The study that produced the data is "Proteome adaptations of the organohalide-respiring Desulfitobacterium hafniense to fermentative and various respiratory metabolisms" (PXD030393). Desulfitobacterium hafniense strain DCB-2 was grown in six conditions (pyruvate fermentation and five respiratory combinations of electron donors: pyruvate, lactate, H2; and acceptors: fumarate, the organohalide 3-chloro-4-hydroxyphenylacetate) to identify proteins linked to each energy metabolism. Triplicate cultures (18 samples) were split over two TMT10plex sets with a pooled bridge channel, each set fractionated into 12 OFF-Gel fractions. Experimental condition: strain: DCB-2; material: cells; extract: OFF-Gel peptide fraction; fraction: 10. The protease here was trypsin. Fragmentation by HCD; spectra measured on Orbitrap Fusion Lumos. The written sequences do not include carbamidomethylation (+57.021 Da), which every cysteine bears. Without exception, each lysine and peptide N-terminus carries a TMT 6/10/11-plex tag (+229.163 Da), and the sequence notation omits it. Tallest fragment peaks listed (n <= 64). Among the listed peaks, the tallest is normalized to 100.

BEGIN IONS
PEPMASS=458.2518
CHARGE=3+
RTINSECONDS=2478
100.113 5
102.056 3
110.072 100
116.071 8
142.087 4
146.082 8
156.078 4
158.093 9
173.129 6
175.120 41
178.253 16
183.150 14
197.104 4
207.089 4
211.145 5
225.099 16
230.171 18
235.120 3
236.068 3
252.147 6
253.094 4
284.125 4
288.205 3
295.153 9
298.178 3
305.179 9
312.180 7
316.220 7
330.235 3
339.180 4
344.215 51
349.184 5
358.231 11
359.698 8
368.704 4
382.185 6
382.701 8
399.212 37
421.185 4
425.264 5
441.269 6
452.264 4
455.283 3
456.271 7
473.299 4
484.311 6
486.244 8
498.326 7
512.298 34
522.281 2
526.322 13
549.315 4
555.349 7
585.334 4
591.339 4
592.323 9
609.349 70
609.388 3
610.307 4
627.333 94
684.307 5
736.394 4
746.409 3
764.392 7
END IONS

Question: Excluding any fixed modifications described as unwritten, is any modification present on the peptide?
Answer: Negative.

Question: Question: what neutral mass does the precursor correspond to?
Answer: 1371.734 Da [(m/z − 1.00728) × 3].

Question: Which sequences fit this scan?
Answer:
1. NPADHPLSHR: very strong, 99%

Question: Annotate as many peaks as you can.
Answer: {"imm. H": 110.072, "y(1)-NH3": 158.093, "y(1)": 175.120, "PL-CO internal": 183.150, "SH-CO internal": 197.104, "SH-H2O internal": 207.089, "PL internal": 211.145, "SH internal": 225.099, "intact tag": 230.171, "HP internal": 235.120, "DH internal": 253.094, "PAD internal": 284.125, "y(2)-NH3": 295.153, "PLS internal": 298.178, "y(5)++": 305.179, "y(2)": 312.180, "a(1)": 316.220, "b(1)": 344.215, "y(3)-NH3": 382.185, "b(5)++": 382.701, "y(3)": 399.212, "PADH internal": 421.185, "b(2)": 441.269, "a(3)": 484.311, "b(8)-H2O++": 522.281, "y(5)-H2O": 591.339, "y(5)-NH3": 592.323, "y(5)": 609.349, "b(4)-NH3": 610.307, "b(4)": 627.333, "a(5)": 736.394, "y(6)": 746.409, "b(5)": 764.392}